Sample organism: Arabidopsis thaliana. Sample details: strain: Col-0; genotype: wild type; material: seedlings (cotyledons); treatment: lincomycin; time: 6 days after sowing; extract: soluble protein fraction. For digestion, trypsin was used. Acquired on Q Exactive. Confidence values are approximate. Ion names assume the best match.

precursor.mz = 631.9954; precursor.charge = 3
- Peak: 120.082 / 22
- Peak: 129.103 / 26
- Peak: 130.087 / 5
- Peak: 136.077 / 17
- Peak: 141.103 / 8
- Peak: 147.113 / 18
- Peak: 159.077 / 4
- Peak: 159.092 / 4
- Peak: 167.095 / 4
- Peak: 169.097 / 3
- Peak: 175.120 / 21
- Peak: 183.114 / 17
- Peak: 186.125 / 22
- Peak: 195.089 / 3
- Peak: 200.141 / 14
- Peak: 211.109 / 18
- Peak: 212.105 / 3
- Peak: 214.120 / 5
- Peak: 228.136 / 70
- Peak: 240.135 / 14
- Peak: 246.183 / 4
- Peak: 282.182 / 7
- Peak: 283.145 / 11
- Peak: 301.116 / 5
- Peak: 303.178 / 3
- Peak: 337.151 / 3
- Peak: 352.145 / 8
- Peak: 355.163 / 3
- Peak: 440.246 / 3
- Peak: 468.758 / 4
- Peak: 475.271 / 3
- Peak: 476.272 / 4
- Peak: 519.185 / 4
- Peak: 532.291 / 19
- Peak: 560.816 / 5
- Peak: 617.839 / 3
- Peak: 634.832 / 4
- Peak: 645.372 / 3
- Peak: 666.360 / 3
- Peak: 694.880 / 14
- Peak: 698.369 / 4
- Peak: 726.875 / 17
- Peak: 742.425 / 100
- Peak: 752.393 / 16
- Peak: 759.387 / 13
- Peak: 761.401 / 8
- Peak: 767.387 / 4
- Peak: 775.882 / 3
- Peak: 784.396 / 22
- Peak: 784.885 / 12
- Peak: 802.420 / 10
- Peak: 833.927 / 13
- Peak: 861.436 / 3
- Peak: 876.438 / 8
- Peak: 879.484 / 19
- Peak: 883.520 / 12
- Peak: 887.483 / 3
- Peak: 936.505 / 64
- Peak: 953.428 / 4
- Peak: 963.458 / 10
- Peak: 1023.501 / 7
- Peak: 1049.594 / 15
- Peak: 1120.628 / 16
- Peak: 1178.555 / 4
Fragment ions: 175.120 = y1 +R; 303.178 = y3 +GA; 475.271 = y5 +AT; 532.291 = y6 +G; 645.372 = y7 +L; 742.425 = y8 +P; 879.484 = y9 +H; 440.246 = y9²⁺; 936.505 = y10 +G; 468.758 = y10²⁺; 1049.594 = y11 +I; 1120.628 = y12 +A; 560.816 = y12²⁺; 698.369 = y15²⁺ +GAM[+15.9949]; 726.875 = y16²⁺ +G; 784.396 = y17²⁺ +N[+0.9840]; 833.927 = y18²⁺ +V; 228.136 = b2 +IN; 694.880 = y16-CH4SO²⁺; 752.393 = y17-CH4SO²⁺; 775.882 = y17-NH3²⁺; 211.109 = b2-NH3; 200.141 = a2; 159.077 = TG internal; 167.095 = GH-CO internal; 186.125 = NV-CO internal; 195.089 = GH internal; 214.120 = NV internal; 301.116 = N[+0.9840]GGA internal
Rank 1: INVN[+0.9840]GGAM[+15.9949]AIGHPLGATGAR
How sure: 99%
Molecular formula: C79H132N26O26S
Theoretical neutral mass: 1892.9527 Da
Source protein: 3-ketoacyl-CoA thiolase 2, peroxisomal (PED1, Q56WD9)
Position in protein: 382-401
Neutral mass: 1892.964 Da